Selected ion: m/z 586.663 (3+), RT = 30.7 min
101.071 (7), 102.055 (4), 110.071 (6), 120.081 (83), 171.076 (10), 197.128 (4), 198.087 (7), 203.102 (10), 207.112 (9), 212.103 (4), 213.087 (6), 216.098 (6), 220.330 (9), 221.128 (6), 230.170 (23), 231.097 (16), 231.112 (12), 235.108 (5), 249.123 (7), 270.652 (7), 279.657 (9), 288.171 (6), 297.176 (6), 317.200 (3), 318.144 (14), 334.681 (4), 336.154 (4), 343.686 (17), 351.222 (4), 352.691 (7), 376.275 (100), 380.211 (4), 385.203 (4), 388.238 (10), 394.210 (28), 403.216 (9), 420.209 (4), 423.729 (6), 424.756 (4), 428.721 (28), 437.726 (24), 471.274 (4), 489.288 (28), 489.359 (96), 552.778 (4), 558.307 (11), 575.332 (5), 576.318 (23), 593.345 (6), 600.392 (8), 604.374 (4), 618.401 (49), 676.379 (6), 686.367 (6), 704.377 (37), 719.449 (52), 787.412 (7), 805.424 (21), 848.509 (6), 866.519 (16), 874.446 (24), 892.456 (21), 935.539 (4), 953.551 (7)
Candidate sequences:
1. [TMT6plex]-SATSQTSFTELK[TMT6plex] (confidence 0.99)
Mods: a TMT 6/10/11-plex tag on the N-terminus and a TMT 6/10/11-plex tag on K12
Calculated monoisotopic mass: 1756.9613 Da
Explained intensity: 78%
Neutral mass: 1756.967 Da
Fragment matches: 101.071 [imm. Q], 102.055 [imm. E], 120.081 [imm. F], 198.087 [SQ-H2O internal], 203.102 [TE-CO internal], 207.112 [SF-CO internal], 213.087 [TE-H2O internal], 216.098 [SQ internal], 221.128 [FT-CO internal], 230.170 [tag ion], 231.097 [TE internal], 231.112 [FT-H2O internal], 235.108 [SF internal], 249.123 [FT internal], 317.200 [b1+], 318.144 [TSF-H2O internal], 336.154 [TSF internal], 351.222 [y4-H2O++], 376.275 [y1+], 388.238 [b2+], 424.756 [y5-H2O++], 471.274 [b3-H2O+], 489.288 [b3+], 489.359 [y2+], 558.307 [b4-H2O+], 576.318 [b4+], 600.392 [y3-H2O+], 618.401 [y3+], 676.379 [a5+], 686.367 [b5-H2O+], 704.377 [b5+], 719.449 [y4+], 787.412 [b6-H2O+], 805.424 [b6+], 848.509 [y5-H2O+], 866.519 [y5+], 874.446 [b7-H2O+], 892.456 [b7+], 935.539 [y6-H2O+], 953.551 [y6+]

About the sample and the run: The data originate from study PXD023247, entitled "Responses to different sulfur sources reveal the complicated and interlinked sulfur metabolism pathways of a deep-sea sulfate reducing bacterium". Origin (species): Oceanidesulfovibrio marinus. Sample details: run type: fraction series; strain: CS1; material: cells. The protease used was trypsin. MS/MS on Q Exactive Plus, fragmentation by HCD.